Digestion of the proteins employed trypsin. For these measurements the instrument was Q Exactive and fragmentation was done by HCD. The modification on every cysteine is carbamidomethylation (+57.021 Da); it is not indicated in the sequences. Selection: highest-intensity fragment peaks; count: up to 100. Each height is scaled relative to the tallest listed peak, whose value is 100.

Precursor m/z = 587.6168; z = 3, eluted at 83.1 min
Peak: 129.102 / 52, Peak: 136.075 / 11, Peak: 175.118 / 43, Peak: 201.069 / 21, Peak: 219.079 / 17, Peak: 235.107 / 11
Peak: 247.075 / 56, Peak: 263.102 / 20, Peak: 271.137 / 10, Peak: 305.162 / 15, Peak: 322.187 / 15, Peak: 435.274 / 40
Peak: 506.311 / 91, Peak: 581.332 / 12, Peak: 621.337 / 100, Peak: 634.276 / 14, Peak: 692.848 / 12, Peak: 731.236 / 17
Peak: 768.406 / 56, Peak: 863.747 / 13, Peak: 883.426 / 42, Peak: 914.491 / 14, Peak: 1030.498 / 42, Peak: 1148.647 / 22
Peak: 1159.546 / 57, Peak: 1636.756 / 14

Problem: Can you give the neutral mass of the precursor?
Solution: 1759.829 Da = 3 × (m/z − 1.00728).

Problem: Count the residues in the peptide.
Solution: 13 residues.

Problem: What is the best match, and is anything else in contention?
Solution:
  MDLK[GG]EFDFDALFR | 0.99

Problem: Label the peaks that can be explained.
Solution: 175.118 is y1, 219.079 is a2, 235.107 is internal FD-CO, 247.075 is b2, 263.102 is internal FD, 305.162 is y2-NH3, 322.187 is y2, 435.274 is y3, 506.311 is y4, 621.337 is y5, 768.406 is y6, 883.426 is y7, 1030.498 is y8, 1159.546 is y9